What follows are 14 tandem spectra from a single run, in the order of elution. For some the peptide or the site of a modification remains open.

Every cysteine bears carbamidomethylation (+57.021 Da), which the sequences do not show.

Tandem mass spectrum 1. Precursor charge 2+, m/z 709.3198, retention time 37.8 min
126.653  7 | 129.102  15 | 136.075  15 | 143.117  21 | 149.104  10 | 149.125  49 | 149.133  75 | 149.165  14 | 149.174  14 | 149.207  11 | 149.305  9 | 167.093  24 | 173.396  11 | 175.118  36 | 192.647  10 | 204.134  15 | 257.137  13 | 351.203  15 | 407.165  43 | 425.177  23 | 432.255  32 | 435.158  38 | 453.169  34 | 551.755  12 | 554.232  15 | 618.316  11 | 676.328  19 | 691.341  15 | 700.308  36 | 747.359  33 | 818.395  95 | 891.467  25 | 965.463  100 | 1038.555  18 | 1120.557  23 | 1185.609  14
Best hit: EEGHFAAEDVASR [99%]
Modified residues: none | Calculated monoisotopic mass: 1416.6270 Da | Error: -1.4 ppm | Protein match: Spectrin alpha chain, erythrocytic 1 (SPTA1, P02549) | Species: Homo sapiens | Neutral mass: 1416.625 Da
Assignments:
126.653  7 = ? | 129.102  15 = ? | 136.075  15 = ? | 143.117  21 = ? | 149.104  10 = ? | 149.125  49 = ? | 149.133  75 = ? | 149.165  14 = ? | 149.174  14 = ? | 149.207  11 = ? | 149.305  9 = ? | 167.093  24 = ? | 173.396  11 = ? | 175.118  36 = y1 | 192.647  10 = ? | 204.134  15 = ? | 257.137  13 = ? | 351.203  15 = ? | 407.165  43 = ? | 425.177  23 = a4 | 432.255  32 = y4 | 435.158  38 = b4-H2O | 453.169  34 = b4 | 551.755  12 = ? | 554.232  15 = ? | 618.316  11 = ? | 676.328  19 = y6 | 691.341  15 = ? | 700.308  36 = p-H2O++ | 747.359  33 = y7 | 818.395  95 = y8 | 891.467  25 = ? | 965.463  100 = y9 | 1038.555  18 = ? | 1120.557  23 = ? | 1185.609  14 = ?

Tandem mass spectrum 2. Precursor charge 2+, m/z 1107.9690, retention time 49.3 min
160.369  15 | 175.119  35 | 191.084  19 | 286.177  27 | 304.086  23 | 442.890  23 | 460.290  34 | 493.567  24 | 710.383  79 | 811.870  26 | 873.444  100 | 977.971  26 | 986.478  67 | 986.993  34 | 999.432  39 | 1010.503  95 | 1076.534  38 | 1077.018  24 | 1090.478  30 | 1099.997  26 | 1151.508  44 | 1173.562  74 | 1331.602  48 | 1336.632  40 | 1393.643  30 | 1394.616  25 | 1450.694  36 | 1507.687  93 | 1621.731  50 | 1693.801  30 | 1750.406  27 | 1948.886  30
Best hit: SMGSCANGGGYYHYSYSVVR [99%]
Modified residues: only the fixed ones | Calculated monoisotopic mass: 2213.9259 Da | Error: -1.1 ppm | Protein match: NADH dehydrogenase [ubiquinone] iron-sulfur protein 7, mitochondrial (NDUFS7, O75251) | Species: Homo sapiens | Neutral mass: 2213.923 Da
Assignments:
160.369  15 = ? | 175.119  35 = y1 | 191.084  19 = a2 | 286.177  27 = int. SVV | 304.086  23 = ? | 442.890  23 = ? | 460.290  34 = y4 | 493.567  24 = ? | 710.383  79 = y6 | 811.870  26 = ? | 873.444  100 = y7 | 977.971  26 = ? | 986.478  67 = ? | 986.993  34 = ? | 999.432  39 = ? | 1010.503  95 = y8 | 1076.534  38 = ? | 1077.018  24 = ? | 1090.478  30 = ? | 1099.997  26 = ? | 1151.508  44 = ? | 1173.562  74 = y9 | 1331.602  48 = ? | 1336.632  40 = y10 | 1393.643  30 = y11 | 1394.616  25 = ? | 1450.694  36 = y12 | 1507.687  93 = y13 | 1621.731  50 = y14 | 1693.801  30 = ? | 1750.406  27 = ? | 1948.886  30 = ?

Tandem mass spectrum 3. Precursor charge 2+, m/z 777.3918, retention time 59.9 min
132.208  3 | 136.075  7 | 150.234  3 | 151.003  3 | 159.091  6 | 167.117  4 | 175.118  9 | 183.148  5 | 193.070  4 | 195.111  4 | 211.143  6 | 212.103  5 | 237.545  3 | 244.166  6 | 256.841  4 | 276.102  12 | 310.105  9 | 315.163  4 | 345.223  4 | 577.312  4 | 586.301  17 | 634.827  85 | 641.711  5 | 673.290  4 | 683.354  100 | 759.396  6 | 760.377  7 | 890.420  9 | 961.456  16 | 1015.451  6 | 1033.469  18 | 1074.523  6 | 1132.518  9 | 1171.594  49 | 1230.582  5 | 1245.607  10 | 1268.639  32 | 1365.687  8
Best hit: STPPPLAEEEGLASR [99%]
Modified residues: none | Calculated monoisotopic mass: 1552.7733 Da | Error: -2.7 ppm | Protein match: Ankyrin-1 (ANK1, P16157) | Species: Homo sapiens | Neutral mass: 1552.769 Da
Assignments:
132.208  3 = ? | 136.075  7 = ? | 150.234  3 = ? | 151.003  3 = ? | 159.091  6 = ? | 167.117  4 = int. PP-CO | 175.118  9 = y1 | 183.148  5 = int. PL-CO | 193.070  4 = ? | 195.111  4 = int. PP | 211.143  6 = int. PL | 212.103  5 = ? | 237.545  3 = ? | 244.166  6 = ? | 256.841  4 = ? | 276.102  12 = ? | 310.105  9 = ? | 315.163  4 = ? | 345.223  4 = ? | 577.312  4 = ? | 586.301  17 = y11++ | 634.827  85 = y12++ | 641.711  5 = ? | 673.290  4 = ? | 683.354  100 = y13++ | 759.396  6 = ? | 760.377  7 = ? | 890.420  9 = y8 | 961.456  16 = y9 | 1015.451  6 = ? | 1033.469  18 = ? | 1074.523  6 = ? | 1132.518  9 = ? | 1171.594  49 = y11 | 1230.582  5 = ? | 1245.607  10 = ? | 1268.639  32 = y12 | 1365.687  8 = y13

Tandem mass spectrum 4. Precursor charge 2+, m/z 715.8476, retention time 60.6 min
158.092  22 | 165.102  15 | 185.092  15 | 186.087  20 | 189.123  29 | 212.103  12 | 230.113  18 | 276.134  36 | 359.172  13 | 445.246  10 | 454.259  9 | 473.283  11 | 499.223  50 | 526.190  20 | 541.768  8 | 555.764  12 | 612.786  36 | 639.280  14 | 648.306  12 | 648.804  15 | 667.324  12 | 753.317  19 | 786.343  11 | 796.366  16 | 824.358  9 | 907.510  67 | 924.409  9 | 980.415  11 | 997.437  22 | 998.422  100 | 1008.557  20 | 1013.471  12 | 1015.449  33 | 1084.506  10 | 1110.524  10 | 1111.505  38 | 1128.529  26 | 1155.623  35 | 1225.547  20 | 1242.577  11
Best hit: QTFIGHESDINAV [90%]
Modified residues: none | Calculated monoisotopic mass: 1429.6838 Da | Error: -2.2 ppm | Protein match: Guanine nucleotide-binding protein G(I)/G(S)/G(T) subunit beta-2 (GNB2, P62879) | Species: Homo sapiens | Neutral mass: 1429.681 Da
Assignments:
158.092  22 = int. NA-CO | 165.102  15 = ? | 185.092  15 = ? | 186.087  20 = int. NA | 189.123  29 = y2 | 212.103  12 = b2-H2O | 230.113  18 = b2 | 276.134  36 = ? | 359.172  13 = b3-H2O | 445.246  10 = ? | 454.259  9 = ? | 473.283  11 = ? | 499.223  50 = b9-H2O++ | 526.190  20 = ? | 541.768  8 = ? | 555.764  12 = b10-H2O++ | 612.786  36 = b11-H2O++ | 639.280  14 = ? | 648.306  12 = b12-H2O++ | 648.804  15 = b12-H2O++ isotope | 667.324  12 = b6-NH3 | 753.317  19 = ? | 786.343  11 = ? | 796.366  16 = b7-NH3 | 824.358  9 = ? | 907.510  67 = ? | 924.409  9 = y9-NH3 | 980.415  11 = ? | 997.437  22 = b9-H2O | 998.422  100 = b9-NH3 | 1008.557  20 = ? | 1013.471  12 = ? | 1015.449  33 = b9 | 1084.506  10 = ? | 1110.524  10 = b10-H2O | 1111.505  38 = b10-NH3 | 1128.529  26 = b10 | 1155.623  35 = ? | 1225.547  20 = b11-NH3 | 1242.577  11 = b11

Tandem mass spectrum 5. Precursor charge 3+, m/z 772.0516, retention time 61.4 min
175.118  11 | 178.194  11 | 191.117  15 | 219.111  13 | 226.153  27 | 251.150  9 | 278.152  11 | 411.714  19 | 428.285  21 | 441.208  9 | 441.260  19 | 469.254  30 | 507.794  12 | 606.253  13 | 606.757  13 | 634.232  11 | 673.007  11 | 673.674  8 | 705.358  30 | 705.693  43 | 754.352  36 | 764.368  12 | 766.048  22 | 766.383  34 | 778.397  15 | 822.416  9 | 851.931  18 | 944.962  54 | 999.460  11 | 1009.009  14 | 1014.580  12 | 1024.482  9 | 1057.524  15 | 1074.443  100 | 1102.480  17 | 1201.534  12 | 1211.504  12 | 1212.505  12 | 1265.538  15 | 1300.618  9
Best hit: EAPKGEFGVYLVSDGSSRPYR [90%]
Modified residues: none | Calculated monoisotopic mass: 2313.1390 Da | Error: -2.6 ppm | Protein match: NADH dehydrogenase [ubiquinone] iron-sulfur protein 2, mitochondrial (NDUFS2, O75306) | Species: Homo sapiens | Neutral mass: 2313.133 Da
Assignments:
175.118  11 = y1 | 178.194  11 = ? | 191.117  15 = ? | 219.111  13 = ? | 226.153  27 = ? | 251.150  9 = ? | 278.152  11 = ? | 411.714  19 = y7++ | 428.285  21 = ? | 441.208  9 = ? | 441.260  19 = ? | 469.254  30 = ? | 507.794  12 = ? | 606.253  13 = ? | 606.757  13 = ? | 634.232  11 = ? | 673.007  11 = y18+++ | 673.674  8 = ? | 705.358  30 = y19+++ | 705.693  43 = y19+++ isotope | 754.352  36 = ? | 764.368  12 = ? | 766.048  22 = p-H2O+++ | 766.383  34 = p-NH3+++ | 778.397  15 = y14++ | 822.416  9 = y7 | 851.931  18 = y15++ | 944.962  54 = y17++ | 999.460  11 = ? | 1009.009  14 = y18++ | 1014.580  12 = ? | 1024.482  9 = y9 | 1057.524  15 = ? | 1074.443  100 = ? | 1102.480  17 = ? | 1201.534  12 = ? | 1211.504  12 = ? | 1212.505  12 = ? | 1265.538  15 = ? | 1300.618  9 = ?

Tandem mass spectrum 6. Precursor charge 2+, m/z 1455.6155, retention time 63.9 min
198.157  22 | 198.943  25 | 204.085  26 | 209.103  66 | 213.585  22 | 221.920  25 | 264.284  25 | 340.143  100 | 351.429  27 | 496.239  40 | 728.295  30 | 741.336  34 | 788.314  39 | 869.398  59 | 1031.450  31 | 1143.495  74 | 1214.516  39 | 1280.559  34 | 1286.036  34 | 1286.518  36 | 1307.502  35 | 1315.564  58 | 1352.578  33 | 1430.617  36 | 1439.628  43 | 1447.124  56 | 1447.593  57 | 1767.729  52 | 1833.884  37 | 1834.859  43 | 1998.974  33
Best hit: AHMWFDNQIHEADTTEDQSGTSFDK [90%]
Modified residues: none | Calculated monoisotopic mass: 2909.2199 Da | Error: -1.2 ppm | Protein match: Sodium/potassium-transporting ATPase subunit alpha-3 (ATP1A3, P13637) | Species: Homo sapiens | Neutral mass: 2909.216 Da
Assignments:
198.157  22 = ? | 198.943  25 = ? | 204.085  26 = ? | 209.103  66 = b2 | 213.585  22 = ? | 221.920  25 = ? | 264.284  25 = ? | 340.143  100 = b3 | 351.429  27 = ? | 496.239  40 = y4 | 728.295  30 = ? | 741.336  34 = y7 | 788.314  39 = b6 | 869.398  59 = y8 | 1031.450  31 = ? | 1143.495  74 = b9 | 1214.516  39 = y11 | 1280.559  34 = b10 | 1286.036  34 = y22++ | 1286.518  36 = ? | 1307.502  35 = ? | 1315.564  58 = y12 | 1352.578  33 = ? | 1430.617  36 = ? | 1439.628  43 = ? | 1447.124  56 = ? | 1447.593  57 = ? | 1767.729  52 = y16 | 1833.884  37 = ? | 1834.859  43 = ? | 1998.974  33 = ?

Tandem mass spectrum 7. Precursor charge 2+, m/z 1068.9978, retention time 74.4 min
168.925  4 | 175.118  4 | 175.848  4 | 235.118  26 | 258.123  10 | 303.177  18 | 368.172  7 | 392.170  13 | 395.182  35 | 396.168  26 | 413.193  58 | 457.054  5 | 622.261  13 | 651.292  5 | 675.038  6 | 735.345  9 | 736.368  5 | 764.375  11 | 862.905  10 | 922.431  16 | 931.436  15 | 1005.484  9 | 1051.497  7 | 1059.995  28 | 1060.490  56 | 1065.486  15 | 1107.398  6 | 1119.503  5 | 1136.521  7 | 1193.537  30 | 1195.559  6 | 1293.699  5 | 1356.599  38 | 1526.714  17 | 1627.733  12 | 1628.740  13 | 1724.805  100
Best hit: QFHPTGIYGAGCLITEGCR [99%]
Modified residues: only the fixed ones | Calculated monoisotopic mass: 2135.9881 Da | Error: -3.3 ppm | Protein match: Succinate dehydrogenase [ubiquinone] flavoprotein subunit, mitochondrial (SDHA, P31040) | Species: Homo sapiens | Neutral mass: 2135.981 Da
Assignments:
168.925  4 = ? | 175.118  4 = y1 | 175.848  4 = ? | 235.118  26 = int. HP | 258.123  10 = b2-H2O | 303.177  18 = ? | 368.172  7 = ? | 392.170  13 = y3 | 395.182  35 = b3-H2O | 396.168  26 = b3-NH3 | 413.193  58 = b3 | 457.054  5 = ? | 622.261  13 = y5 | 651.292  5 = b6-NH3 | 675.038  6 = ? | 735.345  9 = y6 | 736.368  5 = ? | 764.375  11 = b7-NH3 | 862.905  10 = y16++ | 922.431  16 = y17-H2O++ | 931.436  15 = y17++ | 1005.484  9 = ? | 1051.497  7 = ? | 1059.995  28 = p-H2O++ | 1060.490  56 = p-NH3++ | 1065.486  15 = y9 | 1107.398  6 = ? | 1119.503  5 = ? | 1136.521  7 = y10 | 1193.537  30 = y11 | 1195.559  6 = ? | 1293.699  5 = ? | 1356.599  38 = y12 | 1526.714  17 = y14 | 1627.733  12 = ? | 1628.740  13 = ? | 1724.805  100 = y16

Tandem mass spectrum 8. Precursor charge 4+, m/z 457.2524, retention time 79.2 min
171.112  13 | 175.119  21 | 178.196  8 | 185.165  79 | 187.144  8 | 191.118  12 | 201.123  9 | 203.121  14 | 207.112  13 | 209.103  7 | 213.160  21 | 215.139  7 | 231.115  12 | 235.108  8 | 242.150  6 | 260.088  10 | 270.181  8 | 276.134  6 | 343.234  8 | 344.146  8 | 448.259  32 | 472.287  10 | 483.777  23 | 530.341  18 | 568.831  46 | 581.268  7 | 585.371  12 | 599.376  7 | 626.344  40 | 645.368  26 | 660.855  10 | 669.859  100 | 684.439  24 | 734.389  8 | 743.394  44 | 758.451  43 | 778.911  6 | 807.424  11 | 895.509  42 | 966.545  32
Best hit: IVAGYAS(fo)RFIVIADFR [35%]
Neutral mass: 1824.980 Da
Assignments:
171.112  13 = ? | 175.119  21 = y1 | 178.196  8 = ? | 185.165  79 = a2 | 187.144  8 = ? | 191.118  12 = ? | 201.123  9 = ? | 203.121  14 = ? | 207.112  13 = ? | 209.103  7 = ? | 213.160  21 = b2 | 215.139  7 = ? | 231.115  12 = ? | 235.108  8 = ? | 242.150  6 = ? | 260.088  10 = ? | 270.181  8 = ? | 276.134  6 = ? | 343.234  8 = ? | 344.146  8 = ? | 448.259  32 = ? | 472.287  10 = ? | 483.777  23 = ? | 530.341  18 = ? | 568.831  46 = y9++ | 581.268  7 = ? | 585.371  12 = ? | 599.376  7 = ? | 626.344  40 = y10++ | 645.368  26 = ? | 660.855  10 = ? | 669.859  100 = ? | 684.439  24 = ? | 734.389  8 = y12-H2O++ | 743.394  44 = y12++ | 758.451  43 = ? | 778.911  6 = ? | 807.424  11 = y14++ | 895.509  42 = ? | 966.545  32 = ?

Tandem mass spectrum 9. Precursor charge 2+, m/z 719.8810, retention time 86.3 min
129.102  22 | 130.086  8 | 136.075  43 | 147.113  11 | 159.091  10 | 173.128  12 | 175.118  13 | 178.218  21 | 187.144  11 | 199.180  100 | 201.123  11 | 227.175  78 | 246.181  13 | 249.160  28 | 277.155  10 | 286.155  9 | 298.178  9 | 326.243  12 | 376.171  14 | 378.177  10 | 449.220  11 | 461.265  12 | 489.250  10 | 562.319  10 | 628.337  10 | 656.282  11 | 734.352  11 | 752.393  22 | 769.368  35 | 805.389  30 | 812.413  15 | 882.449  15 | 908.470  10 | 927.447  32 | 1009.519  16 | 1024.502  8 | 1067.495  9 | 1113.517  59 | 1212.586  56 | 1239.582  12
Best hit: LIVWDSYTTNKV [99%]
Modified residues: none | Calculated monoisotopic mass: 1437.7504 Da | Error: -2.0 ppm | Protein match: Guanine nucleotide-binding protein G(I)/G(S)/G(T) subunit beta-3 (GNB3, P16520) | Species: Homo sapiens | Neutral mass: 1437.747 Da
Assignments:
129.102  22 = ? | 130.086  8 = ? | 136.075  43 = Imm-Y | 147.113  11 = ? | 159.091  10 = Imm-W | 173.128  12 = ? | 175.118  13 = ? | 178.218  21 = ? | 187.144  11 = ? | 199.180  100 = a2 | 201.123  11 = ? | 227.175  78 = b2 | 246.181  13 = y2 | 249.160  28 = ? | 277.155  10 = ? | 286.155  9 = int. VW | 298.178  9 = ? | 326.243  12 = b3 | 376.171  14 = ? | 378.177  10 = ? | 449.220  11 = ? | 461.265  12 = ? | 489.250  10 = ? | 562.319  10 = y5 | 628.337  10 = ? | 656.282  11 = ? | 734.352  11 = ? | 752.393  22 = ? | 769.368  35 = ? | 805.389  30 = ? | 812.413  15 = y7 | 882.449  15 = ? | 908.470  10 = ? | 927.447  32 = y8 | 1009.519  16 = ? | 1024.502  8 = ? | 1067.495  9 = ? | 1113.517  59 = y9 | 1212.586  56 = y10 | 1239.582  12 = ?

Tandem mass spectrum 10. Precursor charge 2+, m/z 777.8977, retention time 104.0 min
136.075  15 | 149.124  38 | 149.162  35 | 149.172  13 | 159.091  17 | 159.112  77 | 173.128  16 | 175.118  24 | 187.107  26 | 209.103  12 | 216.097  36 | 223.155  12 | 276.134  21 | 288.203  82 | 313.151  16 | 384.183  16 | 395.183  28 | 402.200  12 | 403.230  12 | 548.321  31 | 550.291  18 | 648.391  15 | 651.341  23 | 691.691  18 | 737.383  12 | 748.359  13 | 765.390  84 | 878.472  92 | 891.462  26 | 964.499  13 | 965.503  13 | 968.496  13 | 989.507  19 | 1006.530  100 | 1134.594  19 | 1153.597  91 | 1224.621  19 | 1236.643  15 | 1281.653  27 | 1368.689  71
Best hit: SVSGAFQINTFDLR [99%]
Modified residues: none | Calculated monoisotopic mass: 1553.7838 Da | Error: -1.9 ppm | Protein match: Lysosome-associated membrane glycoprotein 2 (LAMP2, P13473) | Species: Homo sapiens | Neutral mass: 1553.781 Da
Assignments:
136.075  15 = ? | 149.124  38 = ? | 149.162  35 = ? | 149.172  13 = ? | 159.091  17 = ? | 159.112  77 = a2 | 173.128  16 = ? | 175.118  24 = y1 | 187.107  26 = b2 | 209.103  12 = ? | 216.097  36 = int. NT | 223.155  12 = ? | 276.134  21 = int. FQ | 288.203  82 = y2 | 313.151  16 = b4-H2O | 384.183  16 = b5-H2O | 395.183  28 = ? | 402.200  12 = b5 | 403.230  12 = y3 | 548.321  31 = ? | 550.291  18 = y4 | 648.391  15 = ? | 651.341  23 = y5 | 691.691  18 = ? | 737.383  12 = ? | 748.359  13 = y6-NH3 | 765.390  84 = y6 | 878.472  92 = y7 | 891.462  26 = ? | 964.499  13 = ? | 965.503  13 = ? | 968.496  13 = ? | 989.507  19 = y8-NH3 | 1006.530  100 = y8 | 1134.594  19 = ? | 1153.597  91 = y9 | 1224.621  19 = y10 | 1236.643  15 = ? | 1281.653  27 = y11 | 1368.689  71 = y12

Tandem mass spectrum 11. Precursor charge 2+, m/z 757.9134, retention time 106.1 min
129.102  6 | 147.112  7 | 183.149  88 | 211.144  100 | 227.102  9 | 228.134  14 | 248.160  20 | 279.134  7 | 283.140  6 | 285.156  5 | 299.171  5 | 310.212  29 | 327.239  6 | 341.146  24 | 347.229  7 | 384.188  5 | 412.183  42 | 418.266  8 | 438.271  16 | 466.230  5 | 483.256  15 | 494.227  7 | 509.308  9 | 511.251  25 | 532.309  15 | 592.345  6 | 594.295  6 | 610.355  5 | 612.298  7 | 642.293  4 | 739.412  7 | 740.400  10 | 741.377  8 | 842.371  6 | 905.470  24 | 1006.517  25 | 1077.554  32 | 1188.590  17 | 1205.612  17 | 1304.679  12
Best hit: PLVQATFPENAVTK [99%]
Modified residues: none | Calculated monoisotopic mass: 1513.8140 Da | Error: -1.2 ppm | Protein match: Ankyrin-1 (ANK1, P16157) | Species: Homo sapiens | Neutral mass: 1513.812 Da
Assignments:
129.102  6 = y1-H2O | 147.112  7 = y1 | 183.149  88 = a2 | 211.144  100 = b2 | 227.102  9 = int. PE | 228.134  14 = int. VQ | 248.160  20 = y2 | 279.134  7 = ? | 283.140  6 = ? | 285.156  5 = int. NAV | 299.171  5 = int. VQA | 310.212  29 = b3 | 327.239  6 = ? | 341.146  24 = int. PEN | 347.229  7 = y3 | 384.188  5 = ? | 412.183  42 = int. PENA | 418.266  8 = y4 | 438.271  16 = b4 | 466.230  5 = ? | 483.256  15 = ? | 494.227  7 = ? | 509.308  9 = b5 | 511.251  25 = int. PENAV | 532.309  15 = y5 | 592.345  6 = b6-H2O | 594.295  6 = ? | 610.355  5 = b6 | 612.298  7 = int. PENAVT | 642.293  4 = ? | 739.412  7 = b7-H2O | 740.400  10 = b7-NH3 | 741.377  8 = y7-NH3 | 842.371  6 = ? | 905.470  24 = y8 | 1006.517  25 = y9 | 1077.554  32 = y10 | 1188.590  17 = y11-NH3 | 1205.612  17 = y11 | 1304.679  12 = y12

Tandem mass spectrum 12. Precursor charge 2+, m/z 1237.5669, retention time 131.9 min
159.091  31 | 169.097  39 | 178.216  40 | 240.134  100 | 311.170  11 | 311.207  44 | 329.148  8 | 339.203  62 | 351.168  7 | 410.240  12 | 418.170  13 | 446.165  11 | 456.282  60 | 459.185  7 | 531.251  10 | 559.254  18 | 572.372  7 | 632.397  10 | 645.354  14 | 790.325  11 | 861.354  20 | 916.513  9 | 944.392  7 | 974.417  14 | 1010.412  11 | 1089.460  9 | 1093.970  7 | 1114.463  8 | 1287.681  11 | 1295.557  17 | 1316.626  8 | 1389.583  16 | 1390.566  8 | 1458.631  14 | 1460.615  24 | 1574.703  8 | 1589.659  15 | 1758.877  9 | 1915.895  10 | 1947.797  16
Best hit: GSDWLGDQDAIHYMTEQAPAAVV [90%]
Modified residues: none | Calculated monoisotopic mass: 2473.1220 Da | Error: -1.1 ppm | Protein match: Succinate dehydrogenase [ubiquinone] flavoprotein subunit, mitochondrial (SDHA, P31040) | Species: Homo sapiens | Neutral mass: 2473.119 Da
Assignments:
159.091  31 = Imm-W | 169.097  39 = ? | 178.216  40 = ? | 240.134  100 = int. APA | 311.170  11 = int. APAA | 311.207  44 = ? | 329.148  8 = ? | 339.203  62 = int. PAAV | 351.168  7 = ? | 410.240  12 = ? | 418.170  13 = a4 | 446.165  11 = b4 | 456.282  60 = y5 | 459.185  7 = ? | 531.251  10 = a5 | 559.254  18 = b5 | 572.372  7 = ? | 632.397  10 = ? | 645.354  14 = ? | 790.325  11 = ? | 861.354  20 = ? | 916.513  9 = ? | 944.392  7 = ? | 974.417  14 = b17++ | 1010.412  11 = ? | 1089.460  9 = ? | 1093.970  7 = b20++ | 1114.463  8 = ? | 1287.681  11 = ? | 1295.557  17 = b12 | 1316.626  8 = y12 | 1389.583  16 = ? | 1390.566  8 = ? | 1458.631  14 = b13 | 1460.615  24 = ? | 1574.703  8 = ? | 1589.659  15 = b14 | 1758.877  9 = ? | 1915.895  10 = y18 | 1947.797  16 = b17

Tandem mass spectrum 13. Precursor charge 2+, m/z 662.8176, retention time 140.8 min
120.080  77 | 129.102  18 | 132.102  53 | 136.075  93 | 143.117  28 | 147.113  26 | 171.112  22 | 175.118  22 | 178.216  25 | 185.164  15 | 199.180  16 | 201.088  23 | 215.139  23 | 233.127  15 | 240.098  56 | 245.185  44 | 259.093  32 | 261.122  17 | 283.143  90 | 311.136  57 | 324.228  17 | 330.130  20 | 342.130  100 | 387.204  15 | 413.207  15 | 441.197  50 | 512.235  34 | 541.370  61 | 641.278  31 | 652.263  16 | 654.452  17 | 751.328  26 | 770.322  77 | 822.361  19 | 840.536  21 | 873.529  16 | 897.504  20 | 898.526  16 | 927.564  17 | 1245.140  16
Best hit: FYPEDVAEELI [99%]
Modified residues: none | Calculated monoisotopic mass: 1323.6234 Da | Error: -2.1 ppm | Protein match: Ezrin (EZR, P15311) | Species: Homo sapiens | Neutral mass: 1323.621 Da
Assignments:
120.080  77 = Imm-F | 129.102  18 = ? | 132.102  53 = y1 | 136.075  93 = Imm-Y | 143.117  28 = ? | 147.113  26 = ? | 171.112  22 = ? | 175.118  22 = ? | 178.216  25 = ? | 185.164  15 = ? | 199.180  16 = ? | 201.088  23 = ? | 215.139  23 = ? | 233.127  15 = ? | 240.098  56 = ? | 245.185  44 = y2 | 259.093  32 = ? | 261.122  17 = ? | 283.143  90 = a2 | 311.136  57 = b2 | 324.228  17 = ? | 330.130  20 = int. AEE | 342.130  100 = int. PED | 387.204  15 = ? | 413.207  15 = ? | 441.197  50 = int. PEDV | 512.235  34 = int. PEDVA | 541.370  61 = ? | 641.278  31 = int. PEDVAE | 652.263  16 = b5 | 654.452  17 = ? | 751.328  26 = b6 | 770.322  77 = ? | 822.361  19 = b7 | 840.536  21 = ? | 873.529  16 = ? | 897.504  20 = ? | 898.526  16 = ? | 927.564  17 = ? | 1245.140  16 = ?

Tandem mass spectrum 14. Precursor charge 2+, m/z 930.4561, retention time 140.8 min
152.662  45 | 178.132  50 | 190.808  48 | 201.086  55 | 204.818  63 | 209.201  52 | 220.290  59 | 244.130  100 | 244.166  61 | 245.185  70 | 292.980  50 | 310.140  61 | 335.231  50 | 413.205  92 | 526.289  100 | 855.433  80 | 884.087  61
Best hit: SPDLLMYQGPPDTAEII [85%]
Modified residues: none | Calculated monoisotopic mass: 1858.9023 Da | Error: -2.5 ppm | Protein match: Alpha-ketoglutarate dehydrogenase component 4 (KGD4, P82909) | Species: Homo sapiens | Neutral mass: 1858.898 Da
Assignments:
152.662  45 = ? | 178.132  50 = ? | 190.808  48 = ? | 201.086  55 = ? | 204.818  63 = ? | 209.201  52 = ? | 220.290  59 = ? | 244.130  100 = ? | 244.166  61 = ? | 245.185  70 = y2 | 292.980  50 = ? | 310.140  61 = int. PPD | 335.231  50 = ? | 413.205  92 = b4 | 526.289  100 = b5 | 855.433  80 = y8 | 884.087  61 = ?

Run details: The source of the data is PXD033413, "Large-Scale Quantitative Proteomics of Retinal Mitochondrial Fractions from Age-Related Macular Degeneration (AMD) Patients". The origin of the sample is Homo sapiens. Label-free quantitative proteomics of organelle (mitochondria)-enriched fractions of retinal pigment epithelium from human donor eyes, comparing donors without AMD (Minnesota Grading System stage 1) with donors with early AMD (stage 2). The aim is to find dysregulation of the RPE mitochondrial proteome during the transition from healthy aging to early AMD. Experimental condition: material: retinal pigment epithelium, organelle-enriched fraction; clinical group: early AMD (Minnesota Grading System stage 2). Proteolytic enzyme: trypsin. These spectra were measured on Orbitrap Fusion Lumos.